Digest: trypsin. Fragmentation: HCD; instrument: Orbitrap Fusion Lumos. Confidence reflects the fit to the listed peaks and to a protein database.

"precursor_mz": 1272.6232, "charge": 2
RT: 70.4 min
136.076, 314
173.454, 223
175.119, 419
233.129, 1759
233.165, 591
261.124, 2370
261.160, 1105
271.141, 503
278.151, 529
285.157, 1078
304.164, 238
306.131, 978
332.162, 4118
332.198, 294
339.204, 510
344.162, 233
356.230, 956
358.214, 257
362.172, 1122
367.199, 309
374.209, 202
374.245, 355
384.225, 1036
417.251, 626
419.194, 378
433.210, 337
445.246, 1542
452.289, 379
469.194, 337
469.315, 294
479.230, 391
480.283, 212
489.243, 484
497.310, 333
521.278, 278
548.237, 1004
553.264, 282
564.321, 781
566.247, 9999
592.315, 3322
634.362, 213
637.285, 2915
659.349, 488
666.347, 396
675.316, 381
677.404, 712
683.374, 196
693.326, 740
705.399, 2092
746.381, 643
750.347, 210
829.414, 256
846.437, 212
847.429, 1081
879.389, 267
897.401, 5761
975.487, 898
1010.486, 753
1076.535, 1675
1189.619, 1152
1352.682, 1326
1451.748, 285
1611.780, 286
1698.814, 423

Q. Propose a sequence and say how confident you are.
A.
* IGNVLGEYSC[Carbamidomethyl]VYLTQTSGLNAER | 99%

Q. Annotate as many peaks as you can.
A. y1+ (175.119), y2+ (304.164), y4+ (489.243), y6+ (659.349), y7+ (746.381), y8+ (847.429), y9+ (975.487), y10+ (1076.535), y11+ (1189.619), y12+ (1352.682), y13+ (1451.748), y14+ (1611.780), y15+ (1698.814), b3+ (285.157), b4+ (384.225), b5+ (497.310), b7+ (683.374), b8+ (846.437), b4-NH3+ (367.199), b5-NH3+ (480.283), b7-NH3+ (666.347), b8-NH3+ (829.414), a4+ (356.230), a5+ (469.315), internal GNV (271.141), Imm-Y (136.076)

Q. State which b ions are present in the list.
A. b3, b4, b5, b7 and b8.

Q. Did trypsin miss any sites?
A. None present.

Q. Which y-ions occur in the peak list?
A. y1, y2, y4, y6, y7, y8, y9, y10, y11, y12, y13, y14 and y15.